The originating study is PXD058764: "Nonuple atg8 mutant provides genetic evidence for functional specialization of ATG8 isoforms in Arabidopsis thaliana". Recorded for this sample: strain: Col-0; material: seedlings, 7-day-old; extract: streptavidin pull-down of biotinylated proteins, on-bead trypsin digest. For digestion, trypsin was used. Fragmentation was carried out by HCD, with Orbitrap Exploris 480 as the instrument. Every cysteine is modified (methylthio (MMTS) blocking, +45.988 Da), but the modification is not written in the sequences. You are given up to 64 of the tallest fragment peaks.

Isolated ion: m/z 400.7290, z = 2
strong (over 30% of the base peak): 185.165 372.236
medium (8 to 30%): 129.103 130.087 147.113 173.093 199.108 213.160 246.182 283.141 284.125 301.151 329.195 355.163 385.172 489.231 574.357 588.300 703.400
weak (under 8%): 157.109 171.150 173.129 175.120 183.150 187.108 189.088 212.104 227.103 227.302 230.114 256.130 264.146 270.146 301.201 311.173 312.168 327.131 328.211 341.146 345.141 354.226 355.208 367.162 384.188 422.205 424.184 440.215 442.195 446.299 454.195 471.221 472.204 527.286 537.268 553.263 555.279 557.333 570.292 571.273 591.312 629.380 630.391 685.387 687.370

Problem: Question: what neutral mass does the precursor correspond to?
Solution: 799.443 Da, where the mass equals 2 times (m/z − 1.00728).

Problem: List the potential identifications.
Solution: PEQSIVK, high, 98%

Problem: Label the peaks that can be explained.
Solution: 129.103 [y1-18], 130.087 [y1-17], 147.113 [y1], 199.108 [a2], 227.103 [b2], 246.182 [y2], 327.131 [int EQS-18], 345.141 [int EQS], 355.163 [b3], 424.184 [b4-18], 442.195 [b4], 446.299 [y4], 527.286 [a5], 537.268 [b5-18], 555.279 [b5], 557.333 [y5-17], 574.357 [y5], 685.387 [y6-18], 703.400 [y6]

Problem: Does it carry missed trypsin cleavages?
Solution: None present.

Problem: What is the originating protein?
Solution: DEAD-box ATP-dependent RNA helicase 28 (RH28, Q9ZRZ8), residues 541 to 547 (other genes whose proteins hold it: 7).

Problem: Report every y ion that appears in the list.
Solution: y1, y2, y4, y5 and y6.